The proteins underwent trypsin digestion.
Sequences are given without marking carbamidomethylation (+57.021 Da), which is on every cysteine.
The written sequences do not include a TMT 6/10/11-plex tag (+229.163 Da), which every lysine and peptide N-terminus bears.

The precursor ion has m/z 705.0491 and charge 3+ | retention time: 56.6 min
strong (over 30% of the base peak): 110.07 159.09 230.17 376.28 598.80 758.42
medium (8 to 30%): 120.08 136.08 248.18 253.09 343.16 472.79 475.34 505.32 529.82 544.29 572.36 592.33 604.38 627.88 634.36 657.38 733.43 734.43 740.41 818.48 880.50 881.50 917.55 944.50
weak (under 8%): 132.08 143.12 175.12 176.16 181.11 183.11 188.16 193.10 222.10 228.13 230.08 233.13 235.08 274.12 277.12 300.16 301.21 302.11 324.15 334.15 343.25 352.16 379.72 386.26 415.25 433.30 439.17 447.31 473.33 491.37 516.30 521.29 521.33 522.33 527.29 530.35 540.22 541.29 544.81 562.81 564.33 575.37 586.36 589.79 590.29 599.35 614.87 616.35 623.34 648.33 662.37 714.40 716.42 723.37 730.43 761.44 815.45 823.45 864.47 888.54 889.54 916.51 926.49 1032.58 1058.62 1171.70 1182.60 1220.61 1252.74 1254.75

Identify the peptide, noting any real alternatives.
ANELTWHDVLAEEK
Estimated probability: 99%

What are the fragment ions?
y1: 376.28
y2: 505.32
y3: 634.36
y5: 818.48
y6: 917.55
y7: 1032.58
b1: 301.21
b2: 415.25
b3: 544.29
b4: 657.38
b5: 758.42
b6: 944.50
b7++: 541.29
b8++: 598.80
b9++: 648.33
y3-H2O: 616.35
b5-H2O: 740.41
b6-H2O: 926.49
b8-H2O++: 589.79
a3: 516.30
a5: 730.43
a6: 916.51
HD internal: 253.09
WH internal: 324.15
HDV internal: 352.16
WHD internal: 439.17
TWHD internal: 540.22
H immonium: 110.07
W immonium: 159.09
whole tag: 230.17

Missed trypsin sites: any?
No, none.